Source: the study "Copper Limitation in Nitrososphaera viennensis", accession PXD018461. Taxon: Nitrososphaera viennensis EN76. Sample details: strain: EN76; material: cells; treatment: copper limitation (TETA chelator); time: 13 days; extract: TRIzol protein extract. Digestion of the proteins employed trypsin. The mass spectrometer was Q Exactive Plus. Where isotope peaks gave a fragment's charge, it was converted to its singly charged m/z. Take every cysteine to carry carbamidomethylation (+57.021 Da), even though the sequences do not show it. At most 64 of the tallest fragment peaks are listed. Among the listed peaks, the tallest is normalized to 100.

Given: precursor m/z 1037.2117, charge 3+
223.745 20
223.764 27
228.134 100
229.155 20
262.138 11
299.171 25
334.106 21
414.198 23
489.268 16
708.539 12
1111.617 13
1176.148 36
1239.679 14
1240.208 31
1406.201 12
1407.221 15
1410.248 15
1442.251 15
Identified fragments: 262.138 -> y2 +DK; 489.268 -> y5 +AGV; 1111.617 -> y21²⁺; 1239.679 -> y23²⁺ +QQ; 228.134 -> b2 +NI; 299.171 -> b3 +A; 414.198 -> b4 +D; 334.106 -> int ADM(ox)
Shortlist:
1. NIADM(ox)AQQFTQYAGVRPFGVALLLAGVDK - probable, 90%
Modifications: oxidation on M5
Monoisotopic mass: 3108.6066 Da
Precursor mass error: +2.1 ppm
Cleavages seen: 7 of 28
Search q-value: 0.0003
Species: Nitrososphaera viennensis